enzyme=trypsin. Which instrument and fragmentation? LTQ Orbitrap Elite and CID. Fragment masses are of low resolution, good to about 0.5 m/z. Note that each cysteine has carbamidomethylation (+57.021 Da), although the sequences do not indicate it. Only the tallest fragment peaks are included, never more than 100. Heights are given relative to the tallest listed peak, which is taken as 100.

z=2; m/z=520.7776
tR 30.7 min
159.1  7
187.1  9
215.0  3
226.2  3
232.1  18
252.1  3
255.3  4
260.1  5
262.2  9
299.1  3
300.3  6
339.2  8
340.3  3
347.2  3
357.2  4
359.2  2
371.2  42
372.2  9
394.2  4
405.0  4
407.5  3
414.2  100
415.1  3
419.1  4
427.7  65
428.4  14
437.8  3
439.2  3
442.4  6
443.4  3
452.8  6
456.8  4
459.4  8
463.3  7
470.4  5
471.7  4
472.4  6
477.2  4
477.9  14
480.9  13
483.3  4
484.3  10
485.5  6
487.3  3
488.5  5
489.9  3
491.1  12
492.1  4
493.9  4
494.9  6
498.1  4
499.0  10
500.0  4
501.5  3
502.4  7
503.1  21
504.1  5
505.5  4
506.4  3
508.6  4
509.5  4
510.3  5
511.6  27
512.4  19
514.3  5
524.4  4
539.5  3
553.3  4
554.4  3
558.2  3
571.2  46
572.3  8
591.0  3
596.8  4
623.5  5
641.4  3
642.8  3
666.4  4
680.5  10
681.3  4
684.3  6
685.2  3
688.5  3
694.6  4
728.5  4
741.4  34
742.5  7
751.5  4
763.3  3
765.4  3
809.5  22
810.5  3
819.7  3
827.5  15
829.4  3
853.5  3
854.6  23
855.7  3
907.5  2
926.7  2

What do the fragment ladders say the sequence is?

The neutral mass of the precursor (m/z 520.7776, 2+) is 1039.541 Da.

y series from the C-terminal end, starting value H2O + H+ (19.018):
y2 232.1: +213.1 = possibly G + R, or N + V (order not shown)
y3 347.2: +115.1 = D
y4 484.3: +137.1 = H
y5 571.2: +86.9 = S
y6 684.3: +113.1 = L/I
y7 741.4: +57.1 = G
y8 854.6: +113.2 = L/I
From the last y ion up to MH+: 185.9 = possibly W, or A + D, or E + G, or S + V (order not shown)

Beginning at a proton (1.007), read the b ions from the N-terminus:
b(n) 187.1: +186.1 = possibly W, or A + D, or E + G, or S + V (order not shown)
b(n) 300.3: +113.2 = L/I
b(n) 357.2: +56.9 = G
b(n) 470.4: +113.2 = L/I
b(n) 809.5: +339.1 = an open gap
MH+ less water exceeds the last b ion by 213.0, corresponding to possibly G + R, or N + V (order not shown)

That gives [gap 186.1]LGLSHD[gap 213.1]; these steps do not settle the rest. Mass does not tell L from I, so L stands for either.

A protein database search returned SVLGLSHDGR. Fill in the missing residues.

186.1 = SV (calculated 186.100)
213.1 = GR (calculated 213.123)
The whole peptide comes to 1039.541 Da, against 1039.541 measured.

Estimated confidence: secure, 99%
Annotated peaks: 427.7 = y8^2, 571.2 = y5, 371.2 = y7^2, 741.4 = y7, 511.6 = parent-18^2, 854.6 = y8, 809.5 = b8, 232.1 = y2, 484.3 = y4, 187.1 = b2, 572.3 = y5 M+1, 339.2 = b4-18, 742.5 = y7 M+1, 159.1 = a2, 684.3 = y6, 300.3 = b3, 470.4 = b5, 357.2 = b4, 553.3 = y5-18, 685.2 = y6 M+1, 855.7 = y8 M+1, 347.2 = y3, 810.5 = b8 M+1